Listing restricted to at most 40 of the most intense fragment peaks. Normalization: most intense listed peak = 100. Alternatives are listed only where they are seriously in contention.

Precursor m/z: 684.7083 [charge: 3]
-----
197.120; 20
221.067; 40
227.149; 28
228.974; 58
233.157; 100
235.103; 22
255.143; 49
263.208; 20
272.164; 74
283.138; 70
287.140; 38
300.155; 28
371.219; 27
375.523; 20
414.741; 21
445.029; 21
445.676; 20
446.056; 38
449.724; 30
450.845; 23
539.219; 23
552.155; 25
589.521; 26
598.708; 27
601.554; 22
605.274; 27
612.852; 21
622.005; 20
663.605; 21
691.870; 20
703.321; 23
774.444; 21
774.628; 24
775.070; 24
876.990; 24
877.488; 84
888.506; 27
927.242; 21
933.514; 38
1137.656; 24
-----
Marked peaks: 1137.656 [y10], 612.852 [y11^2 +S], 691.870 [y13^2 +SA], 876.990 [y17^2], 933.514 [y18^2 +L]
Best hit: WLLSAVSASGTTETLKFLK
Confidence in the match: 0.90
Other contenders: nothing close
Modified residues: none | Molecular formula: C95H154N22O28 | Cleavages seen: 5 of 18 | Neutral mass: 2051.103 Da | Order not shown by the fragments: L3-V6, S7-A8, G10-K19

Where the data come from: The biological material was derived from Gallus gallus. Serum proteins reduced with DTT, alkylated with iodoacetamide, trypsin-digested; nanoLC on C18 (30 min gradient) coupled to Bruker impact II Q-TOF, positive-mode CID MS/MS; each sample injected in triplicate. Sample details: strain: Hy-line Brown; material: serum; heat stress: chronic cyclic 27-35 °C; method: nanoLC-MS/MS Q-TOF positive mode. Digest: trypsin.